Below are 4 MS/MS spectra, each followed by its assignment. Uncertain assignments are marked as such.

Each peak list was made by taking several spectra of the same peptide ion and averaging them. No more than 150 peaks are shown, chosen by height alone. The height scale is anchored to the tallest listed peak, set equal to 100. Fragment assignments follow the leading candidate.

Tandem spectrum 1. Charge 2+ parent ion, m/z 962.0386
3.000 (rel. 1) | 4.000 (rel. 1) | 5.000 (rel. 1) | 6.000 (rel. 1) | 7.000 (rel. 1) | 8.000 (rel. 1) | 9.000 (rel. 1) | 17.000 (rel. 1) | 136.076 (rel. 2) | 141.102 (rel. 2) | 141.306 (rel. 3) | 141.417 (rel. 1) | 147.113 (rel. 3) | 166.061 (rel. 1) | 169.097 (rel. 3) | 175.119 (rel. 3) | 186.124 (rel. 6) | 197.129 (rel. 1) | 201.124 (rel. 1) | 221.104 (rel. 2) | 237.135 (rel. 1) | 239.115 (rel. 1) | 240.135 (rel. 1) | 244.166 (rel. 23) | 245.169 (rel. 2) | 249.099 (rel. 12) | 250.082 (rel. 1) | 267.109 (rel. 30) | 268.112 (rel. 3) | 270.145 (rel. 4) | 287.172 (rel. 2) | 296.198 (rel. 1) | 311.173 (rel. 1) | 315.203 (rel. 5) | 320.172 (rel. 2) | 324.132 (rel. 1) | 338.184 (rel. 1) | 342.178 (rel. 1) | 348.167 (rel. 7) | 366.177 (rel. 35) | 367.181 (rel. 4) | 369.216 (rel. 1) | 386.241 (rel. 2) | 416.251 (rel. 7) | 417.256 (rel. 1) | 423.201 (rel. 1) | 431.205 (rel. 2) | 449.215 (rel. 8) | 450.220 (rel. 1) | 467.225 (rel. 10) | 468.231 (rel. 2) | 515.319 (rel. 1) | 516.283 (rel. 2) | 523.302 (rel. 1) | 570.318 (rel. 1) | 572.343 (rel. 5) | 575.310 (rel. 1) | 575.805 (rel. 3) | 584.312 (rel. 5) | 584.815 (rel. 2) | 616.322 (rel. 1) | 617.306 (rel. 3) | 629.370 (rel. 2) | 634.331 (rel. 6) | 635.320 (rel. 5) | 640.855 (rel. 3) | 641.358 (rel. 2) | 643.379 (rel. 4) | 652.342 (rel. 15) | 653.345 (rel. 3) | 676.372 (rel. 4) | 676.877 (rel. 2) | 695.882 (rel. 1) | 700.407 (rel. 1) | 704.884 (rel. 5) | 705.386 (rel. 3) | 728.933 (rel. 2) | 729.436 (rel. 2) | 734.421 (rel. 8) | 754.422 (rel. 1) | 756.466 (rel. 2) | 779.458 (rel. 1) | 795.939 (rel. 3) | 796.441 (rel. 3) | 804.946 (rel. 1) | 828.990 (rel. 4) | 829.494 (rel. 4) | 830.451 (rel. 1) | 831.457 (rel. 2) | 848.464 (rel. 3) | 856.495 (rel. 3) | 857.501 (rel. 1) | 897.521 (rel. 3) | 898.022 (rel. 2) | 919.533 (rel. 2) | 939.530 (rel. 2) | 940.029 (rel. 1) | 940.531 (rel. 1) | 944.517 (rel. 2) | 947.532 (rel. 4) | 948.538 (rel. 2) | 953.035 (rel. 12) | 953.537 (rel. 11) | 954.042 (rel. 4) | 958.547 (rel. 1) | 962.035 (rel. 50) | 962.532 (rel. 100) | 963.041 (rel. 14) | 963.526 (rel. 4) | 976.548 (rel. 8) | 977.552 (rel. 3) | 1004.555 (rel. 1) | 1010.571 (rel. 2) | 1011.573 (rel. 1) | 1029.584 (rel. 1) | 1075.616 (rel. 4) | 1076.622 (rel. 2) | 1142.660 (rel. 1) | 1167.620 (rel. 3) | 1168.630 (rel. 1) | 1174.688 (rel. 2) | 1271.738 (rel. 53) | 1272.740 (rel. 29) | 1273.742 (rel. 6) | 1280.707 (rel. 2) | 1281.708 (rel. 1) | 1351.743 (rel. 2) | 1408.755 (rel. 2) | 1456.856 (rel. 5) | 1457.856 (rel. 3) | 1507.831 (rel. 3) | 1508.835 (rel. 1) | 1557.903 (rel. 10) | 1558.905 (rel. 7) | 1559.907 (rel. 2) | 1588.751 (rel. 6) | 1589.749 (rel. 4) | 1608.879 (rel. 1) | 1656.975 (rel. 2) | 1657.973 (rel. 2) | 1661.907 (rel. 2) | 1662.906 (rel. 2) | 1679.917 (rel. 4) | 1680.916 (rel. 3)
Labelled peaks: 136.076 [imm. Y], 141.102 [internal-AP-28], 169.097 [internal-AP], 186.124 [y2-18], 197.129 [internal-PV], 201.124 [internal-VT], 237.135 [internal-HV], 239.115 [a2], 249.099 [b2-18], 267.109 [b2], 268.112 [b2 isotope], 270.145 [internal-TAP], 338.184 [a3], 348.167 [b3-18], 366.177 [b3], 367.181 [b3 isotope], 369.216 [internal-VTAP], 449.215 [b4-18], 450.220 [b4-18 isotope], 467.225 [b4], 468.231 [b4 isotope], 516.283 [internal-PVGVY], 572.343 [y6], 629.370 [internal-PVGVYI], 676.372 [b13(2+)], 676.877 [b13(2+) isotope], 700.407 [y8], 728.933 [y15(2+)], 729.436 [y15(2+) isotope], 779.458 [y16(2+)], 828.990 [y17(2+)], 829.494 [y17(2+) isotope], 830.451 [b8-18], 848.464 [b8], 897.521 [y18(2+)], 898.022 [y18(2+) isotope], 919.533 [a9], 947.532 [b9], 948.538 [b9 isotope], 953.035 [p-18(2+)], 953.537 [p-18(2+) isotope], 954.042 [p-18(2+) 2nd isotope], 962.035 [p(2+)], 962.532 [p(2+) isotope], 963.041 [p(2+) 2nd isotope], 976.548 [y10], 977.552 [y10 isotope], 1075.616 [y11], 1076.622 [y11 isotope], 1351.743 [b13], 1456.856 [y15], 1457.856 [y15 isotope], 1557.903 [y16], 1558.905 [y16 isotope], 1559.907 [y16 2nd isotope], 1656.975 [y17], 1657.973 [y17 isotope]
Peptide candidates:
1) EHVTKPVGVYIAGVTAPKG (confidence 60%)
2) EHVTKPVVGYIAGVTAPKG (confidence 15%)

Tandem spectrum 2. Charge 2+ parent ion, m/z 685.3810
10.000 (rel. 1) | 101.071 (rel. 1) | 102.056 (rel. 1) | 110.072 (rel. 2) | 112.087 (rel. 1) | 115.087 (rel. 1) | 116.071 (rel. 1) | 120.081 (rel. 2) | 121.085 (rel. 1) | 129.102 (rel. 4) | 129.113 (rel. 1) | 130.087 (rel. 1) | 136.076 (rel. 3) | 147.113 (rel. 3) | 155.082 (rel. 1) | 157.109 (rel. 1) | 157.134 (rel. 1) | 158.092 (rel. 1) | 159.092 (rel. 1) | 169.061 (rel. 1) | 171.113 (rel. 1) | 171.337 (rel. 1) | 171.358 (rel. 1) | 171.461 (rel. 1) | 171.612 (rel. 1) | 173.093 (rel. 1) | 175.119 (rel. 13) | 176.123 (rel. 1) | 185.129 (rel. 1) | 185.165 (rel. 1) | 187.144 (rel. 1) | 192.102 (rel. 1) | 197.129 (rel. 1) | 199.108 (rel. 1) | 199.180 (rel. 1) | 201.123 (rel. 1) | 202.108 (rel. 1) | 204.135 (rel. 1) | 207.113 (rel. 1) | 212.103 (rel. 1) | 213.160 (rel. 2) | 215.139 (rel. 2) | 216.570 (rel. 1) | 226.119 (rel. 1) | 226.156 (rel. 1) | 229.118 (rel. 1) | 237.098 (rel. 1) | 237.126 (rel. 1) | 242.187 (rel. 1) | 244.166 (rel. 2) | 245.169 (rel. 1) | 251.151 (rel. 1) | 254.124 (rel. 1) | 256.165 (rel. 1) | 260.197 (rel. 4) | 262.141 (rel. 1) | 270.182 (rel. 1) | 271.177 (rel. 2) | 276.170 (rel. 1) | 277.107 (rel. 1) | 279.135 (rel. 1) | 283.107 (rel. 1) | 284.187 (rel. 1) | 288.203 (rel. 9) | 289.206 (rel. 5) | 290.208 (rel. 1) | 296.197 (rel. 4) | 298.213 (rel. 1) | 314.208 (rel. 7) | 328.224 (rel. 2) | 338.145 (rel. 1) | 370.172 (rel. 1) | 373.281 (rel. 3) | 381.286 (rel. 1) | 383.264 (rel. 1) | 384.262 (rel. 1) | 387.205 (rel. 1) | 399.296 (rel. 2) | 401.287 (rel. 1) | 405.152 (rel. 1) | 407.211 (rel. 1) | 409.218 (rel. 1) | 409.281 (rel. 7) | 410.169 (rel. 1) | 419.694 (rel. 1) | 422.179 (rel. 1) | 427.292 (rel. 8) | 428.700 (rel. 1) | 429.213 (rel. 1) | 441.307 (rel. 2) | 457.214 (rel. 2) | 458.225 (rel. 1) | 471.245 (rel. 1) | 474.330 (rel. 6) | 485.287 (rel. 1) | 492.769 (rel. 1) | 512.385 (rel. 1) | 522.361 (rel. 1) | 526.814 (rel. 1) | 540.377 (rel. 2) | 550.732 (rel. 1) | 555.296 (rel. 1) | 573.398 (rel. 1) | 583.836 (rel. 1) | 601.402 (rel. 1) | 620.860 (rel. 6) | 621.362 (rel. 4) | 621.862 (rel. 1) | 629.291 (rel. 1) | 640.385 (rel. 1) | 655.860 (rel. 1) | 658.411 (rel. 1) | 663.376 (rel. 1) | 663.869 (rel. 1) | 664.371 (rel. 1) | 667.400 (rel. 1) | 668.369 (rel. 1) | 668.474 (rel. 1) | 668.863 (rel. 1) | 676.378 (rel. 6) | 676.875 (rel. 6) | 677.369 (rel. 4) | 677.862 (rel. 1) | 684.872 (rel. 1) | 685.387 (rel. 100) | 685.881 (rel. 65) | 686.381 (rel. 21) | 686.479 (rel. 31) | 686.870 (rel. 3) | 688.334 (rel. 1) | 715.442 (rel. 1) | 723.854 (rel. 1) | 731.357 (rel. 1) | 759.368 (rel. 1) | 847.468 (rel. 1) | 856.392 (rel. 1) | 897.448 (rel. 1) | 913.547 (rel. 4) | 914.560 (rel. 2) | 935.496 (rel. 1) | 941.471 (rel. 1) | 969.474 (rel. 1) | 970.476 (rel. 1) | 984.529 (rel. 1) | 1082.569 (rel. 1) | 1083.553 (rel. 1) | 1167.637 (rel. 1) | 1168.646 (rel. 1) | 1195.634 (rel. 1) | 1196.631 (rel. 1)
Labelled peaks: 102.056 [a1], 112.087 [imm. R-17], 129.113 [imm. R], 157.109 [y1-18], 158.092 [y1-17], 169.061 [b2-18], 175.119 [y1], 176.123 [y1 isotope], 271.177 [y2-17], 283.107 [b3-18], 288.203 [y2], 296.197 [internal-SIL-18], 314.208 [internal-SIL], 384.262 [y3-17], 401.287 [y3], 419.694 [b8-18(2+)], 427.292 [internal-SILL], 428.700 [b8(2+)], 457.214 [b4], 458.225 [b4 isotope], 526.814 [y9-17(2+)], 583.836 [y10-17(2+)], 601.402 [y5], 620.860 [y11(2+)], 621.362 [y11(2+) isotope], 621.862 [y11(2+) 2nd isotope], 676.378 [p-18(2+)], 676.875 [p-18(2+) isotope], 677.369 [p-18(2+) 2nd isotope], 677.862 [p-18(2+) 3rd isotope], 685.387 [p(2+)], 685.881 [p(2+) isotope], 686.381 [p(2+) 2nd isotope], 715.442 [y6], 856.392 [b8], 913.547 [y8], 914.560 [y8 isotope], 941.471 [a9], 969.474 [b9], 970.476 [b9 isotope], 1082.569 [b10], 1167.637 [a11], 1168.646 [a11 isotope], 1195.634 [b11], 1196.631 [b11 isotope]
Peptide candidates:
1) EGNRPTNSILLR (confidence 99%)
Calculated mass: 1368.7474 Da
Explained intensity: 66%
Backbone bonds with an ion: 8 of 11

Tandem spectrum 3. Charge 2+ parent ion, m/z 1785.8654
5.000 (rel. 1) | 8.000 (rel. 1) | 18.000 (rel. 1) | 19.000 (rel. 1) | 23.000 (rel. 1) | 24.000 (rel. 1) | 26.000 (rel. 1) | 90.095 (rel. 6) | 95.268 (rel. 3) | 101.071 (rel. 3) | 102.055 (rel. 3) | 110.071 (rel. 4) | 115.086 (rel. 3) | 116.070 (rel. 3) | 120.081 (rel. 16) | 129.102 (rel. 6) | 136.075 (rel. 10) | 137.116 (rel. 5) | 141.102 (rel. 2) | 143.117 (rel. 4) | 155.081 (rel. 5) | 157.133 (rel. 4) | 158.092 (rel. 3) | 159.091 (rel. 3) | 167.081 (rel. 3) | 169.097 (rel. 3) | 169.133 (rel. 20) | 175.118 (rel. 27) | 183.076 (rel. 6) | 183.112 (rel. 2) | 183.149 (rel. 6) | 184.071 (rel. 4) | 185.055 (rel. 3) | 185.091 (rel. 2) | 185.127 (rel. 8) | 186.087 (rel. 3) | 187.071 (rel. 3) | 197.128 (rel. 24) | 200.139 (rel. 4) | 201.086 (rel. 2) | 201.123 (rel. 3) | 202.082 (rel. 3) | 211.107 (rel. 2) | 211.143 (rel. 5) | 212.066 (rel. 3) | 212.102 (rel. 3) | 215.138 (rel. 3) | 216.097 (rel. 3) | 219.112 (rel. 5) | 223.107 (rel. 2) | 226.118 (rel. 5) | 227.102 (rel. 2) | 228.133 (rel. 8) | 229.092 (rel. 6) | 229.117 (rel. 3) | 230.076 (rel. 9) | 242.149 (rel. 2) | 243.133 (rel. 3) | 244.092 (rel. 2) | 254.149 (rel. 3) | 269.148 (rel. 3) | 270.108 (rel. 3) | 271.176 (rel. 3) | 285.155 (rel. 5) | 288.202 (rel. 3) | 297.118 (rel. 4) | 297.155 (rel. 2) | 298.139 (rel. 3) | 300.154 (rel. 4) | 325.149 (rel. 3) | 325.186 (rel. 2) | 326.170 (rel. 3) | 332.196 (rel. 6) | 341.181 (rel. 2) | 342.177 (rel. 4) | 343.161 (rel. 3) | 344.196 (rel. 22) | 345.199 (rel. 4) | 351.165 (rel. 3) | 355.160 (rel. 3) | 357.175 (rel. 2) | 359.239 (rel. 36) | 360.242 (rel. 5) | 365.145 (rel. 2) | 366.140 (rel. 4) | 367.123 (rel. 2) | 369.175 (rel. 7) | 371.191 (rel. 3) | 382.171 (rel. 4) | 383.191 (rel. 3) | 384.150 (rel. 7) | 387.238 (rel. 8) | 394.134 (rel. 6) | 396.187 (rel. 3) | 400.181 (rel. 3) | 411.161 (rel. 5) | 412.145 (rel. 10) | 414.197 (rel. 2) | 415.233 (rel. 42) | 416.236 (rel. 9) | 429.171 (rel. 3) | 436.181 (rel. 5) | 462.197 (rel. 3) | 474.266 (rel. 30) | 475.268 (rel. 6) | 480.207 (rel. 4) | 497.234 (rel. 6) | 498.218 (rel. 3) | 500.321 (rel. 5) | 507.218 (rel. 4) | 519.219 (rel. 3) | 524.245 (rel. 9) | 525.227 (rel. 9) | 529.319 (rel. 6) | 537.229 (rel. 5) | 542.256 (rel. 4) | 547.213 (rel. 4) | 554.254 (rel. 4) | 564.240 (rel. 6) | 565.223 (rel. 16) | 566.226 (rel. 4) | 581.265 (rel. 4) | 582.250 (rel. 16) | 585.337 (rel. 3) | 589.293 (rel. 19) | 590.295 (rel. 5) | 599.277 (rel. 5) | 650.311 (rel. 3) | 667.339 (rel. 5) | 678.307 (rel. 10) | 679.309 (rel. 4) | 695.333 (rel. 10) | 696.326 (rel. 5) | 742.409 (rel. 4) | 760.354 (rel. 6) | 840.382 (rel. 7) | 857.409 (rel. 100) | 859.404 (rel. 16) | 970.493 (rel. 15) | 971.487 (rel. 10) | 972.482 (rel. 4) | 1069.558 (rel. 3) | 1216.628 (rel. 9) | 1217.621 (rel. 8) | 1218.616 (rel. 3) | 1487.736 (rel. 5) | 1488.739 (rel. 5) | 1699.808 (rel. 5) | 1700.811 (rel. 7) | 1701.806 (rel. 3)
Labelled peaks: 102.055 [a1], 120.081 [imm. F], 155.081 [internal-PG], 157.133 [internal-AI-28], 158.092 [y1-17], 169.133 [internal-PV-28], 175.118 [y1], 183.076 [b2-18], 183.149 [internal-IP-28], 185.127 [internal-AI], 186.087 [internal-AN], 187.071 [internal-DA], 197.128 [internal-PV], 200.139 [internal-NL-28], 201.086 [b2], 202.082 [internal-ND-28], 211.143 [internal-IP], 219.112 [internal-FA], 228.133 [internal-NL], 229.092 [internal-NN], 230.076 [internal-ND], 270.108 [internal-PDG], 271.176 [y2-17], 285.155 [internal-NLG], 288.202 [y2], 297.118 [b3-18], 300.154 [internal-DAI], 332.196 [internal-FAI], 342.177 [internal-NNL], 344.196 [internal-PVF], 345.199 [internal-PVF isotope], 359.239 [y3], 360.242 [y3 isotope], 369.175 [internal-PDGV], 384.150 [internal-PGND], 411.161 [b4-18], 412.145 [b4-17], 415.233 [internal-PVFA], 416.236 [internal-PVFA isotope], 429.171 [b4], 474.266 [y4], 475.268 [y4 isotope], 524.245 [b5-18], 525.227 [b5-17], 542.256 [b5], 581.265 [b6-18], 582.250 [b6-17], 589.293 [y5], 590.295 [y5 isotope], 599.277 [b6], 695.333 [b7-17], 696.326 [b7-17 isotope], 760.354 [y7], 840.382 [y8-17], 857.409 [y8], 970.493 [y9], 971.487 [y9 isotope], 972.482 [y9 2nd isotope], 1069.558 [y10], 1216.628 [y11], 1217.621 [y11 isotope], 1218.616 [y11 2nd isotope], 1487.736 [y14], 1488.739 [y14 isotope]
Peptide candidates:
1) EANNLGIPVFAIVDTN[Deamidated]SDPDGVDFVIPGNDDAIR (confidence 90%)
Calculated mass: 3569.7162 Da
Explained intensity: 67%
Backbone bonds with an ion: 15 of 33

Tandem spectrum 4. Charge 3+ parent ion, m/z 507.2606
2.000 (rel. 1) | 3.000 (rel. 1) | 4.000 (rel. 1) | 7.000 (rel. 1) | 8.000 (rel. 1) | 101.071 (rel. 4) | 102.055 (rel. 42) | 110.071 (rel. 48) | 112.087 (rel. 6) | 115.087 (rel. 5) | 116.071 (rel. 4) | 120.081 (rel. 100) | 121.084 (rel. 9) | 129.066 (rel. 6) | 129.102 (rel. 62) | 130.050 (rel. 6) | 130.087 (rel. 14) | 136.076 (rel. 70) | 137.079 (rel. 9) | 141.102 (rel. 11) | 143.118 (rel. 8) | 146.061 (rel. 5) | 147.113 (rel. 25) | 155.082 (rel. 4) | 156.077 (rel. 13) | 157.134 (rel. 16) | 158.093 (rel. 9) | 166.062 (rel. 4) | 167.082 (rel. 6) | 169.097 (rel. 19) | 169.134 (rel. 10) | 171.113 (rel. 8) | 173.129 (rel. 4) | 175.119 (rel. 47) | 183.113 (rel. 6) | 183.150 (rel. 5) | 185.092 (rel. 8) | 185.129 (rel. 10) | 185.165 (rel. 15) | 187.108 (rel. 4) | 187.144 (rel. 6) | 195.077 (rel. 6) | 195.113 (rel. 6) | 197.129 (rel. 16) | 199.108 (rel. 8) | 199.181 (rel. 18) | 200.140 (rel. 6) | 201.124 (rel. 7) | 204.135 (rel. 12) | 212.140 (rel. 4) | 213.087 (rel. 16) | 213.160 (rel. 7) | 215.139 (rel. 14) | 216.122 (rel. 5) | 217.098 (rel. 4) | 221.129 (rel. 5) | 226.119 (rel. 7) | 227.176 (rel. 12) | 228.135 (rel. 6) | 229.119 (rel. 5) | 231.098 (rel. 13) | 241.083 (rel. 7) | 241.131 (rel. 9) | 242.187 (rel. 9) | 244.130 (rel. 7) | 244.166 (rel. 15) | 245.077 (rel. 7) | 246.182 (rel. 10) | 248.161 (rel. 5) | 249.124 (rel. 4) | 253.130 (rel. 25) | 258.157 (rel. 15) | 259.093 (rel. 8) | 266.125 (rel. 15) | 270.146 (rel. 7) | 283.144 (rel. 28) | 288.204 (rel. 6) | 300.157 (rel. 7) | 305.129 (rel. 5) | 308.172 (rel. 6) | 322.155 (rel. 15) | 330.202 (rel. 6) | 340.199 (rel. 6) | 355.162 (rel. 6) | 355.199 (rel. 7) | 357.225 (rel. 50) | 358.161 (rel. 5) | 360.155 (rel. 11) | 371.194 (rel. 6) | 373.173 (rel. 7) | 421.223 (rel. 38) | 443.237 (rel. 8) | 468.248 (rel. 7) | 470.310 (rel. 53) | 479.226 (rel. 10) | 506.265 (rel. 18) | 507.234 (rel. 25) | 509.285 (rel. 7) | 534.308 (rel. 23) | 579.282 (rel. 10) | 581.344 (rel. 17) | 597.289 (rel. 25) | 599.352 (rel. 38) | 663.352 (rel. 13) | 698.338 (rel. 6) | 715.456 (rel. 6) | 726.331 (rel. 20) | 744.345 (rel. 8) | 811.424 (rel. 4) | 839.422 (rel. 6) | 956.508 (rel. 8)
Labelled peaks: 102.055 [a1], 112.087 [imm. R-17], 158.093 [y1-17], 175.119 [y1], 231.098 [a2], 241.083 [b2-18], 258.157 [y2-64], 259.093 [b2], 305.129 [y2-17], 322.155 [y2], 357.225 [y3-64], 421.223 [y3], 470.310 [y4-64], 534.308 [y4], 597.289 [b5-18], 599.352 [y5-64], 663.352 [y5], 726.331 [b6-18], 744.345 [b6], 839.422 [b7-18], 956.508 [y8-64]
Peptide candidates:
1) EELKDELEIVM[Oxidation]R (confidence 99%)
Calculated mass: 1518.7600 Da
Explained intensity: 31%
Backbone bonds with an ion: 7 of 11

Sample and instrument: Sample organism: Escherichia coli. Fragmentation method: HCD.